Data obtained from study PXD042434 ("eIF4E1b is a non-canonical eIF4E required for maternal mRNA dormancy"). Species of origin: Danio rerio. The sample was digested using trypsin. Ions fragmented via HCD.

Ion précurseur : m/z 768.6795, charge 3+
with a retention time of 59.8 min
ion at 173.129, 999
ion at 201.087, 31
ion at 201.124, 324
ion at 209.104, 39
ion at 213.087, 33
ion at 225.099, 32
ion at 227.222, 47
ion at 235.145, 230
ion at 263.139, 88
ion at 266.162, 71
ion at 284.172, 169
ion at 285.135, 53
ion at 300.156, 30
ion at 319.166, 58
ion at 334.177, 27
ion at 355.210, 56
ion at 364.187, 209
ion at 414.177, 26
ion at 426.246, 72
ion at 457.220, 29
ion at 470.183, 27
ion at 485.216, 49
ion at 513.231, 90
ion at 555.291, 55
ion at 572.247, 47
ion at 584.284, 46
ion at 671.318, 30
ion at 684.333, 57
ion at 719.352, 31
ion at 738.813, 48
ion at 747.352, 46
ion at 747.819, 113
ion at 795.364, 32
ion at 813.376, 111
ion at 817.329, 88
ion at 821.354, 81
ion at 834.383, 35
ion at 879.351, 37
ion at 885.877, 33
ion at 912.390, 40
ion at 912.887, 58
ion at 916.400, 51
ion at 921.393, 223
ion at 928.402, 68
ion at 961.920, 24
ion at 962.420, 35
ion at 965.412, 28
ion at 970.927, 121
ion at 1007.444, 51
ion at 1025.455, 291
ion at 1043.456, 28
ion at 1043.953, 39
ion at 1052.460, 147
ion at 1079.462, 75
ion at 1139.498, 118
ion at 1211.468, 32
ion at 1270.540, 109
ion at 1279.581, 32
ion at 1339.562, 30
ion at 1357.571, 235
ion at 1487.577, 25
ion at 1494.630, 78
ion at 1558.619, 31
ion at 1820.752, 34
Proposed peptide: SLYVAEFHSMNPDEEEAAHK
ID confidence: very strong
PTMs: none
Mass error: +0.1 ppm
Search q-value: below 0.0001
Source protein: RNA helicase (ddx61, E7F1G8)
Location: 459-478
Precursor neutral mass: 2303.017 Da
Assignments:
  173.13 a2
  201.09 internal AE
  201.12 b2
  209.10 internal AH
  213.09 internal PD
  225.10 internal HS
  235.15 internal YV-CO
  263.14 internal YV
  266.16 y2-H2O
  284.17 y2
  285.14 internal FH
  300.16 internal VAE
  334.18 internal YVA
  355.21 y3
  364.19 b3
  414.18 internal EFH
  426.25 y4
  470.18 internal HSMN
  485.22 internal AEFH
  513.23 y9++
  555.29 y5
  684.33 y6
  738.81 y13-H2O++
  747.82 y13++
  795.36 y7-H2O
  813.38 y7
  821.35 y14++
  885.88 y15++
  912.39 y16-H2O++
  912.89 y16-NH3++
  921.39 y16++
  928.40 y8
  961.92 y17-H2O++
  962.42 y17-NH3++
  970.93 y17++
  1007.44 y9-H2O
  1025.46 y9
  1043.46 y18-H2O++
  1043.95 y18-NH3++
  1052.46 y18++
  1079.46 b19++
  1139.50 y10
  1270.54 y11
  1279.58 b11
  1339.56 y12-H2O
  1357.57 y12
  1494.63 y13